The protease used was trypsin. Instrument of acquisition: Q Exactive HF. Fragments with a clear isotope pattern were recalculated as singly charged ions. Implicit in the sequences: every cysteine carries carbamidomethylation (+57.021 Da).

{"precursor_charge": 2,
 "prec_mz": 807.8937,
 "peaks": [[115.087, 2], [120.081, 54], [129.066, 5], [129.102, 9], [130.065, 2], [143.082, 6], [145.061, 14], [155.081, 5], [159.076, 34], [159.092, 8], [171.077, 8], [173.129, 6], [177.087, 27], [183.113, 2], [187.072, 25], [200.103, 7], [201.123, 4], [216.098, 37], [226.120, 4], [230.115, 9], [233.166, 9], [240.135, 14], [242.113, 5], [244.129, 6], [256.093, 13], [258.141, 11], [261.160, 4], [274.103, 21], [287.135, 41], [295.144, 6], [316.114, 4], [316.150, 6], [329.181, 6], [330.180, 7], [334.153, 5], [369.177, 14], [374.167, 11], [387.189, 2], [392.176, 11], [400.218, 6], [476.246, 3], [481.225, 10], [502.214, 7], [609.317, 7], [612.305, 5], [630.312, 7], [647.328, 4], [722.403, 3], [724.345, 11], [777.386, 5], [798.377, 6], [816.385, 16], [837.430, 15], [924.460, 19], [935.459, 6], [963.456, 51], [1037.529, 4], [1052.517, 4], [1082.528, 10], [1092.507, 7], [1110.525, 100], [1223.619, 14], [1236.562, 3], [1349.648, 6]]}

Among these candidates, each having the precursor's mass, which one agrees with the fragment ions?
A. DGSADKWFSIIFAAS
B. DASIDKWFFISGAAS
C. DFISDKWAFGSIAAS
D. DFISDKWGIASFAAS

B. Matches (b and y ions) = 1 for A, 12 for B, 4 for C and 2 for D.

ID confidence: 99%
Marked peaks: {"177.087": "y2", "392.176": "y5", "187.072": "b2", "274.103": "b3", "387.189": "b4", "502.214": "b5", "630.312": "b6", "816.385": "b7", "963.456": "b8", "1110.525": "b9", "1223.619": "b10", "612.305": "b10^2", "230.115": "y3-18", "287.135": "y4-18", "374.167": "y5-18", "256.093": "b3-18", "369.177": "b4-18", "798.377": "b7-18", "1092.507": "b9-18", "1349.648": "b12-18", "159.076": "a2", "935.459": "a8", "1082.528": "a9", "115.087": "int AA-28", "129.066": "int GA", "143.082": "int AA", "145.061": "int SG", "173.129": "int SI-28", "183.113": "int SI-18", "200.103": "int GAA", "201.123": "int SI", "216.098": "int SGA", "233.166": "int FI-28", "244.129": "int DK", "261.160": "int FI", "295.144": "int FF", "316.150": "int SID", "329.181": "int ISGA", "334.153": "int WF", "481.225": "int WFF", "609.317": "int KWFF", "120.081": "imm(F)", "159.092": "imm(W)"}